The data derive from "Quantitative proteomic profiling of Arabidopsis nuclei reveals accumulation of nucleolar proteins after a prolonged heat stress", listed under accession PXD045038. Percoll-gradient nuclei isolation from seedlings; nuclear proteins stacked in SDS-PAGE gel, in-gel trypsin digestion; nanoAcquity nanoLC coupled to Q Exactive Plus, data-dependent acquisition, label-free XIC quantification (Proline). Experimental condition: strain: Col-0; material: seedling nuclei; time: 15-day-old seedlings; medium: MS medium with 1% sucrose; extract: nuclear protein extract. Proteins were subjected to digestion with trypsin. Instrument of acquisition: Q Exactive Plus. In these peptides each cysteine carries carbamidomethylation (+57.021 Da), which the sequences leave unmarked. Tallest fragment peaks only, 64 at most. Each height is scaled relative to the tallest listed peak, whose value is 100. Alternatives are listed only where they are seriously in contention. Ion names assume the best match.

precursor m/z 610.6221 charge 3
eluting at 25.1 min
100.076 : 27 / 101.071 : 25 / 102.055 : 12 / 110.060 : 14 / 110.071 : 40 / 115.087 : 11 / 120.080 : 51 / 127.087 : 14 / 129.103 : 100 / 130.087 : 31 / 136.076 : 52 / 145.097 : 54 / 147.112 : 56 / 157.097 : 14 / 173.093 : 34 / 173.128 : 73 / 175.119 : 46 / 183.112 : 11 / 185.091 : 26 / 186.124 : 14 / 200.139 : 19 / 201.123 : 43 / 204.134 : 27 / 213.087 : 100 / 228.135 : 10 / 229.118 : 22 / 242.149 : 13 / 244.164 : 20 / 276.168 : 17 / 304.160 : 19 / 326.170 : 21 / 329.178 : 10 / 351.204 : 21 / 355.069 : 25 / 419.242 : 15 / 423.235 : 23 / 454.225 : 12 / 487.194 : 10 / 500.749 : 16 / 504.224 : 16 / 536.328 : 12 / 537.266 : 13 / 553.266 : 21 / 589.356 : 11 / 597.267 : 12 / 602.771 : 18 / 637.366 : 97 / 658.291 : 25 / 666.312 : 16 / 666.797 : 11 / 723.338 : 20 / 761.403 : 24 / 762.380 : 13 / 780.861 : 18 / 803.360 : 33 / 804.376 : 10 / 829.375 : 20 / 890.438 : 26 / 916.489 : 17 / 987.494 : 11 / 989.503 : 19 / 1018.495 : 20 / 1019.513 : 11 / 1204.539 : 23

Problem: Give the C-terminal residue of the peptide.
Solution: K, that is, lysine.

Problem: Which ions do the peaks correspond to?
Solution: {"imm(Q)": 101.071, "imm(E)": 102.055, "imm(H)": 110.071, "imm(F)": 120.080, "y1-H2O": 129.103, "y1-NH3": 130.087, "a2": 145.097, "y1": 147.112, "b2": 173.093, "y2-H2O": 186.124, "y2": 204.134, "a3": 242.149, "internal PDI": 326.170, "y3": 351.204, "y5": 537.266, "y11^2": 602.771, "y12-NH3^2": 658.291, "y6": 666.312, "y12^2": 666.797, "y13^2": 723.338, "y14^2": 780.861, "y7": 803.360, "y15^2": 829.375, "y9": 987.494, "y11": 1204.539}

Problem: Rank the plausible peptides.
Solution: ATPDIQGCALHEGEFGK, very high

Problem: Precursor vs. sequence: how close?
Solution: The deviation from the calculated m/z of 610.6211 is +1.7 ppm.